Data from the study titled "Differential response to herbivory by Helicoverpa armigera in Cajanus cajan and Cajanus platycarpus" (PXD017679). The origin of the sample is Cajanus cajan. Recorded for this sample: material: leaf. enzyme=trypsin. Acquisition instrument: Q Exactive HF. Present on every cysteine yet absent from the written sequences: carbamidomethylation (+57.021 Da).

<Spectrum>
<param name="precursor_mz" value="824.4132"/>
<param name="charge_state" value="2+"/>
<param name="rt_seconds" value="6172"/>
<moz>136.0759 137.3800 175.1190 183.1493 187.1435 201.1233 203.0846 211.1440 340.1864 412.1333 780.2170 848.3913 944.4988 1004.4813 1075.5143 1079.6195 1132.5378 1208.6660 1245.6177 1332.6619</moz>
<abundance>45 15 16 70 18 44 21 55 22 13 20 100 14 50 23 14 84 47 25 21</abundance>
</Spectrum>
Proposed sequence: MALSLGAGVPWVMCR (very high, 99%)
Precursor mass error: +1.4 ppm; Share of listed intensity explained: 54%; Bonds covered: 8 of 14; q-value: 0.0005; Organism: Cajanus cajan; Order not fixed by the main ion series: M1-A2, G8-V9, P10-C14
Peak labels: 175.12: y1 | 201.12: int. LS | 203.08: b2 | 848.39: y6 | 1004.48: y8 | 1075.51: y9 | 1132.54: y10 | 1245.62: y11 | 1332.66: y12